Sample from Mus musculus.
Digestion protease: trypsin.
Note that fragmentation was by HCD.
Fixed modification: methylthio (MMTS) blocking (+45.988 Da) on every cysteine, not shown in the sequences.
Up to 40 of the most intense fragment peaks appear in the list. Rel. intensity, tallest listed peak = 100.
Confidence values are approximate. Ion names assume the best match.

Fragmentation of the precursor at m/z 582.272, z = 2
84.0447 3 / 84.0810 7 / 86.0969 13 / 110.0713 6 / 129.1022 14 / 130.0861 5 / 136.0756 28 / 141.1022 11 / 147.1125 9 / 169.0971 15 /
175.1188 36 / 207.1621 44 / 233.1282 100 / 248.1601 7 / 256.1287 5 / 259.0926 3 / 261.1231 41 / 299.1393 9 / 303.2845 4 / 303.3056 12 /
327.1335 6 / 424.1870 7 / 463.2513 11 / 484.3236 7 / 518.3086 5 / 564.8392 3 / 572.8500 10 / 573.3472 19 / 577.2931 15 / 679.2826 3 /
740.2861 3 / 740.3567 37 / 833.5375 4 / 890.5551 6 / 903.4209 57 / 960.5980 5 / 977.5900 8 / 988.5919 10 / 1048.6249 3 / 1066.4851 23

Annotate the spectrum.
84.0447 immonium Q-NH3, 84.0810 immonium K-NH3, 129.1022 y1-H2O, 130.0861 y1-NH3, 136.0756 immonium Y, 147.1125 y1, 233.1282 a2, 248.1601 y2, 261.1231 b2, 299.1393 internal-YY-CO, 327.1335 internal-YY, 424.1870 b3, 463.2513 y4, 577.2931 y5, 740.3567 y6, 903.4209 y7, 1066.4851 y8

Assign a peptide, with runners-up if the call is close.
* PYYYNSQTK 99%

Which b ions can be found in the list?
b2 and b3.

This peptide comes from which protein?
Pre-mRNA-processing factor 40 homolog A (Prpf40a, Q9R1C7), residues 197 to 205.

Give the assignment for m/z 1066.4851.
m/z 1066.4851 is identified as y8, representing the last 8 residues (YYYNSQTK), charge 1+.